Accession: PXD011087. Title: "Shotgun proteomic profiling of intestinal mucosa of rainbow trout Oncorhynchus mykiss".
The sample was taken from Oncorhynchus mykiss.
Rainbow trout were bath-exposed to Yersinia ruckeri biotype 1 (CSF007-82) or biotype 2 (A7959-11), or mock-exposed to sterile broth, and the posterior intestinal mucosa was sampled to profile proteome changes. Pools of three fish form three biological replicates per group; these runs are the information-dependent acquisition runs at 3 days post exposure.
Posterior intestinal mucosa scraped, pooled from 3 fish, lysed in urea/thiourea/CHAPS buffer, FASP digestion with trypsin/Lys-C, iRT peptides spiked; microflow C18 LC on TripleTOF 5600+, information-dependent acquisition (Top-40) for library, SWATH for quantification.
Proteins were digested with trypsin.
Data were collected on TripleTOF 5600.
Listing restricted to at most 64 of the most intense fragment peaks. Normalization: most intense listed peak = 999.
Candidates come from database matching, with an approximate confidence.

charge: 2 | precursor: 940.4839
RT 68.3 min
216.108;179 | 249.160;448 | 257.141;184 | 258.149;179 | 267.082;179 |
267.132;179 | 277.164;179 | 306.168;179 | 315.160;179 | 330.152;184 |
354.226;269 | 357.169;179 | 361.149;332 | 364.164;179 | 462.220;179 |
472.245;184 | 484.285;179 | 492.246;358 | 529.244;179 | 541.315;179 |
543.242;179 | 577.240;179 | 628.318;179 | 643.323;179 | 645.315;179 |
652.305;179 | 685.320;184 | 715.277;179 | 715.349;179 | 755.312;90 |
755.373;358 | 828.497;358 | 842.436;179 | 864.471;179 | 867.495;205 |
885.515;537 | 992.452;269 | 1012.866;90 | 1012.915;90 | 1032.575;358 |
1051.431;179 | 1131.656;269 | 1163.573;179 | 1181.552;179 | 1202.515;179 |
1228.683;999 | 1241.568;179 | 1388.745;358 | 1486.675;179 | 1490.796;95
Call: LYNTC(cam)PVFGPDGSLVLK (confidence 90%)
Formula: C86H134N20O25S
Calculated monoisotopic mass: 1878.9550 Da
Explained intensity: 36%
Cleavages seen: 6 of 16
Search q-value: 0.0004
Peak labels: 249.160 [a2]; 258.149 [internal GSL]; 492.246 [b4]; 828.497 [y8]; 867.495 [y9-H2O]; 885.515 [y9]; 1032.575 [y10]; 1131.656 [y11]; 1228.683 [y12]; 1388.745 [y13]